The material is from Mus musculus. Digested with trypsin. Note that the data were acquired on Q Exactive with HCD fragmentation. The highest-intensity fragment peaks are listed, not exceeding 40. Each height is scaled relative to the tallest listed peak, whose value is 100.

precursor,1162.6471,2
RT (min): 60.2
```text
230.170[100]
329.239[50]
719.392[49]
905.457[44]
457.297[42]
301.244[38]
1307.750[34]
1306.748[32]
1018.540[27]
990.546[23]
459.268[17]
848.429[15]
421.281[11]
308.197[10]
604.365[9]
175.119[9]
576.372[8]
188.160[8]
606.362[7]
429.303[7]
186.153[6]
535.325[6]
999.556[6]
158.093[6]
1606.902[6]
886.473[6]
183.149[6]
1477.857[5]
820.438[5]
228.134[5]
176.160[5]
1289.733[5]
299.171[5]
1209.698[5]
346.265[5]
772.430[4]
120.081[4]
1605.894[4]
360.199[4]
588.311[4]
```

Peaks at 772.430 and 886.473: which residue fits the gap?
Gap: 114.043 | Match: asparagine (N) | Residue mass: 114.043

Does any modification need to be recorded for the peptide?
Yes. Modification list: a TMT 6/10/11-plex tag on the N-terminus.

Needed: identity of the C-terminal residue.
Residue: arginine (R).

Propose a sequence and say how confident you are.
[+229.1629]-VQFDEGLPPILNALEVQGR
Reliability: secure, 99%

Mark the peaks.
ion	m/z
intact tag	230.170
b1	329.239
b4	719.392
b6	905.457
b2	457.297
a1	301.244
y12+i	1307.750
y12	1306.748
b7	1018.540
a7	990.546
y4	459.268
b5	848.429
int LPPI	421.281
int LPP	308.197
b3	604.365
y1	175.119
a3	576.372
int PPILNA	606.362
a2	429.303
int PPILN	535.325
y9	999.556
y1-NH3	158.093
y15+i	1606.902
y8	886.473
a5	820.438
int LN	228.134
int LNA	299.171
y11	1209.698
y7	772.430
F immonium	120.081
y15	1605.894
y3	360.199
y5	588.311